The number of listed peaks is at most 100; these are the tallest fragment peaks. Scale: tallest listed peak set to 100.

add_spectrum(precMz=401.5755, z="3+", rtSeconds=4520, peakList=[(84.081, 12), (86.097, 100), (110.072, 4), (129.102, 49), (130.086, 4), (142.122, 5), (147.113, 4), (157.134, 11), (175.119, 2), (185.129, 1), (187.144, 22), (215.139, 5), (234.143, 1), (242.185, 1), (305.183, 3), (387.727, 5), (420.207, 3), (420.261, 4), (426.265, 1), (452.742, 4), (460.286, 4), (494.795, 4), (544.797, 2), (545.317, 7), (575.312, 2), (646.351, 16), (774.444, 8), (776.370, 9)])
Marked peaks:
| m/z | ion |
|---|---|
| 84.081 | imm K-NH3 |
| 86.097 | imm L/I |
| 157.134 | internal LA-CO |
| 175.119 | y1 |
| 185.129 | internal LA |
| 187.144 | a2 |
| 215.139 | b2 |
| 242.185 | internal LK |
| 387.727 | y7^2 |
| 460.286 | y4 |
| 494.795 | y9^2 |
| 545.317 | y10^2 |
| 575.312 | y5 |
| 646.351 | y6 |
| 774.444 | y7 |
Candidate peptides:
#1 LTTLKADTLAR | 0.99
Formula: C52H95N15O17; Calculated monoisotopic mass: 1201.7030 Da; Precursor error: +1.4 ppm; Cleavages seen: 7 of 10; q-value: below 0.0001; Source protein: Dual-action ribosomal maturation protein DarP (darP, Q88PA9); Protein positions: 32-42; Organism: Pseudomonas putida; Precursor neutral mass: 1201.705 Da

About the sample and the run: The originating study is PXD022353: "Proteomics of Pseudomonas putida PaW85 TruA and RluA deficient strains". The origin of the sample is Pseudomonas putida KT2440. Conditions of this sample: strain: PaW85 (KT2440 isogenic); material: whole cells; genotype: truA deletion; medium: M9 glucose + casamino acids; time: mid-log phase. The peptides come from proteins digested with trypsin. Instrument of acquisition: LTQ Orbitrap XL.